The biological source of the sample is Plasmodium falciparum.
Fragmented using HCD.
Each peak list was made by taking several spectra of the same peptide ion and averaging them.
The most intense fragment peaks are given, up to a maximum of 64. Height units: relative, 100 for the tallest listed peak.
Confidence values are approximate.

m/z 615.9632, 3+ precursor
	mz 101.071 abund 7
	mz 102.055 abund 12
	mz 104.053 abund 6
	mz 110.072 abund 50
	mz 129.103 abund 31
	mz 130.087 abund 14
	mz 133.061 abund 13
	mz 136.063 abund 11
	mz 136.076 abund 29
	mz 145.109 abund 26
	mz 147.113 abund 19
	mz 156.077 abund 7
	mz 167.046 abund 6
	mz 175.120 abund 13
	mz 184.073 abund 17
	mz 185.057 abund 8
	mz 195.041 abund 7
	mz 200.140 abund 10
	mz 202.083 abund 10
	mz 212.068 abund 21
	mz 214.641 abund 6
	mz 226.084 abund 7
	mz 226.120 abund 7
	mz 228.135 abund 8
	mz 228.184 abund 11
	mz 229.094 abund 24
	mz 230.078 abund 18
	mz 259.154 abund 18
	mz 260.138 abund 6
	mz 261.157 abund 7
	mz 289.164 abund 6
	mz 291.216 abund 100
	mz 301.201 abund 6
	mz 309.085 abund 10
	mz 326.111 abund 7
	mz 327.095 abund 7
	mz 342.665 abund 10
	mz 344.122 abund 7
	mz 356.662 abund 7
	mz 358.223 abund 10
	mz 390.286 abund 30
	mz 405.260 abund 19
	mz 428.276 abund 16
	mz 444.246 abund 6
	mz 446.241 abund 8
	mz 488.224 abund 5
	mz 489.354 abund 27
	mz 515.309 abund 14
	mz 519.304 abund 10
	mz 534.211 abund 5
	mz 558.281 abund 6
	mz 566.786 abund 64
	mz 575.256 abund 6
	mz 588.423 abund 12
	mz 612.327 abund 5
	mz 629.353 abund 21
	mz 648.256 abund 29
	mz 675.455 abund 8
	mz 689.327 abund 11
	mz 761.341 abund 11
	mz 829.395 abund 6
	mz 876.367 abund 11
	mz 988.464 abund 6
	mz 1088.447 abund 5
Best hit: (+144.10)-DC(+57.02)NNIDNNINSHK(+144.10)
ID confidence: 99%
Other possibilities: n/a
Molecular formula: C68[13C]6H120N24[15N]2O27S
Backbone bonds with an ion: 9 of 12
Residues whose order the peaks leave open: C2-N3, N7-I9
Interpreted peaks:
y1	291.216
y2	428.276
y2++	214.641
y3	515.309
y4	629.353
b1	260.138
b3	534.211
b4	648.256
b5	761.341
b6	876.367
y4-NH3	612.327
internal DNN	344.122
imm(H)	110.072
intact tag	145.109